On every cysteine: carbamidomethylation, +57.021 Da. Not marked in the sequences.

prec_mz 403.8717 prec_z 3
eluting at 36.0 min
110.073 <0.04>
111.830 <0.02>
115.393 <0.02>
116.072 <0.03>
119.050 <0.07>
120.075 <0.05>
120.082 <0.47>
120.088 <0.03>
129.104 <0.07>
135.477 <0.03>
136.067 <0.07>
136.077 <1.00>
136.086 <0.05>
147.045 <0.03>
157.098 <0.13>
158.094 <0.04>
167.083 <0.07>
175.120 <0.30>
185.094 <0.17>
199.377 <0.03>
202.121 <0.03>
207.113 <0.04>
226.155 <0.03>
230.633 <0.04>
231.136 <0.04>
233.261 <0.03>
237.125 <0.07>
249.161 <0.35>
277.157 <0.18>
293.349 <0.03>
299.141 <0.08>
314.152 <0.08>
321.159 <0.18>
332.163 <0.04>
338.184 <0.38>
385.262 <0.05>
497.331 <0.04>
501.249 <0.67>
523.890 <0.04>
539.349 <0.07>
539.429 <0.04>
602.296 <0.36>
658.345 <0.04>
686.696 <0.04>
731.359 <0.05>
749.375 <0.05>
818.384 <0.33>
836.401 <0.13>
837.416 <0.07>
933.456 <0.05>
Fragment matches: immonium F at 120.082, immonium Y at 136.077, internal PS-CO at 157.098, y1-NH3 at 158.094, internal PS-H2O at 167.083, y1 at 175.120, internal PS at 185.094, a2 at 249.161, b2 at 277.157, internal PSF-H2O at 314.152, y2-NH3 at 321.159, internal PSF at 332.163, y2 at 338.184, y3 at 501.249, y4 at 602.296, y5-H2O at 731.359, y5 at 749.375, y6-H2O at 818.384, y6 at 836.401, y7 at 933.456
Putative peptide: IYPSFTYYR (99%)
Precursor error: +5.5 ppm; Order taken from the database: I1-Y2

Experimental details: Organism(s): Homo sapiens. Digestion of the proteins employed trypsin. The fragments were produced by HCD.